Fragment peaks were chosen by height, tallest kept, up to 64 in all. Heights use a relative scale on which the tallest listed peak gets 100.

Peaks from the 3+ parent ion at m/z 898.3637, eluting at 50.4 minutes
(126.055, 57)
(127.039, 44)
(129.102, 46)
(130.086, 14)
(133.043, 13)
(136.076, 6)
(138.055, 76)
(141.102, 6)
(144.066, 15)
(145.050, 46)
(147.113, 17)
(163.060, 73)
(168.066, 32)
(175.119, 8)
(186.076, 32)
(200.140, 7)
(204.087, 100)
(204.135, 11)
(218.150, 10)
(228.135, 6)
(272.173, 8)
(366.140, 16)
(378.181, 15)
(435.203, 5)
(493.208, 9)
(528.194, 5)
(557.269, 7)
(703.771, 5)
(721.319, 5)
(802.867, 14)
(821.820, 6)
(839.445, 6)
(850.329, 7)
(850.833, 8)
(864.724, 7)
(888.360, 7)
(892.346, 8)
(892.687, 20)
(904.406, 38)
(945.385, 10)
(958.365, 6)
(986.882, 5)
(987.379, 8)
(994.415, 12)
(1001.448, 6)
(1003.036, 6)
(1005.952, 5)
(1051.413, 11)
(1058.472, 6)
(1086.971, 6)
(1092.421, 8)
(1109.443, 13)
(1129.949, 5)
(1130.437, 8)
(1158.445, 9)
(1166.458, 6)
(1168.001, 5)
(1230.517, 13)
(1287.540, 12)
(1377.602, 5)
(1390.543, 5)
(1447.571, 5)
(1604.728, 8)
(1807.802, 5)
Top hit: [Carbamidomethyl]-RDEVC[Carbamidomethyl]NNINDC[Carbamidomethyl]HDGTDEVDC[Carbamidomethyl]AK
P(correct): 45%
Also possible: RD[Carbamidomethyl]EVC[Carbamidomethyl]NNINDC[Carbamidomethyl]HDGTDEVDC[Carbamidomethyl]AK, 15%; RDE[Carbamidomethyl]VC[Carbamidomethyl]NNINDC[Carbamidomethyl]HDGTDEVDC[Carbamidomethyl]AK, 10%
The peaks do not settle the modification site.
Identified fragments, assuming the first: {"y1-H2O": 129.10, "precursor-NH3^3": 892.69, "y1": 147.11, "y3": 378.18, "y1-NH3": 130.09, "y10": 1109.44, "imm(C(cam))": 133.04, "b10": 1287.54, "y9": 994.42, "b7": 945.39, "y2": 218.15, "y4": 493.21, "b19^2": 1158.45, "b13^2 isotope": 850.83, "b16^2 isotope": 987.38, "y10-NH3": 1092.42, "b13^2": 850.33, "b4": 557.27, "y2-H2O": 200.14, "b8": 1058.47, "b16^2": 986.88, "b11": 1447.57, "y6": 721.32, "y12^2": 703.77}

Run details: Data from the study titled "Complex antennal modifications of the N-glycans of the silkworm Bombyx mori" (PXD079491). Sample species: Bombyx mori. Silkworm proteins, HILIC-enriched and trypsin-digested in solution (or gel bands in-gel digested), run on an Ultimate 3000 nano-HPLC with PepMap precolumn and a Q Exactive HF by LC-MS/MS. Experimental condition: extract: HILIC glycopeptide enrichment, trypsin in-solution digest. Peptides were produced with trypsin as the protease. The instrument was Q Exactive HF, and the fragmentation method was HCD.